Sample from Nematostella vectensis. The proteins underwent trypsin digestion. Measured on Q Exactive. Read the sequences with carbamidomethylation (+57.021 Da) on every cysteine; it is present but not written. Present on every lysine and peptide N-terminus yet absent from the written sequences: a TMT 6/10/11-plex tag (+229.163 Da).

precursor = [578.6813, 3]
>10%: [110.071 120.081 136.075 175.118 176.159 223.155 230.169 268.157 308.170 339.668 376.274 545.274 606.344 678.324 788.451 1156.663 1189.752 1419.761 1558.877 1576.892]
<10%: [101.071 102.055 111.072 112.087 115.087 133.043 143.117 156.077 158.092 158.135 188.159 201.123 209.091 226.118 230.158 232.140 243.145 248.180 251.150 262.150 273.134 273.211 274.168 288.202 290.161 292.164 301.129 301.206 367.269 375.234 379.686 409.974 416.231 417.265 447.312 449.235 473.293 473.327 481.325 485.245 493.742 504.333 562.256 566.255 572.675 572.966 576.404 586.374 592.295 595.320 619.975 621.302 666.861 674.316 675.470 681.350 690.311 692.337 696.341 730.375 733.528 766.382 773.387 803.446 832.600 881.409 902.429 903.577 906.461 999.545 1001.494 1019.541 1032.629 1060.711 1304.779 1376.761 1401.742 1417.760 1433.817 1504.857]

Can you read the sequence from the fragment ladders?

Precursor: m/z 578.6813; charge: 3+; neutral mass: 1733.022 Da.

With water plus a proton (19.018) as the starting point, the y ladder from the C-terminus reads:
y1 376.274: +357.256 = K(+229.16)
y2 733.528: +357.254 = K(+229.16)
y3 832.600: +99.072 = V
y5 1060.711: +228.111 = possibly D + L/I, or E + V, or M + P
y6 1189.752: +129.041 = E
y7 1304.779: +115.027 = D
y8 1433.817: +129.038 = E
Whole peptide (MH+) minus the last y ion: 300.21 = A with the terminal +229.16

b series, N-terminal end first, starting from the mass of a proton (1.007):
b1 301.206: +300.199 = A with the terminal +229.16
b3 545.274: +244.068 = possibly D + E
b4 674.316: +129.042 = E
b5 773.387: +99.071 = V
b6 902.429: +129.042 = E
b7 1001.494: +99.065 = V
MH+ - H2O - last b ion: 714.52 = maybe K(+229.16) + K(+229.16)

Match = AEDEVEVKK, mass (calc.) = 1733.018 Da.

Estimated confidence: 99%
Peak assignments: imm(E) 102.055 | tag ion 230.169 | a1+ 273.211 | b1+ 301.206 | y2++ 367.269 | y1+ 376.274 | y4++ 481.325 | b3+ 545.274 | precursor-H2O+++ 572.675 | y6-H2O++ 586.374 | b4+ 674.316 | y2+ 733.528 | b5+ 773.387 | y3+ 832.600 | b6+ 902.429 | b7+ 1001.494 | y5+ 1060.711 | y6+ 1189.752 | y7+ 1304.779 | y8+ 1433.817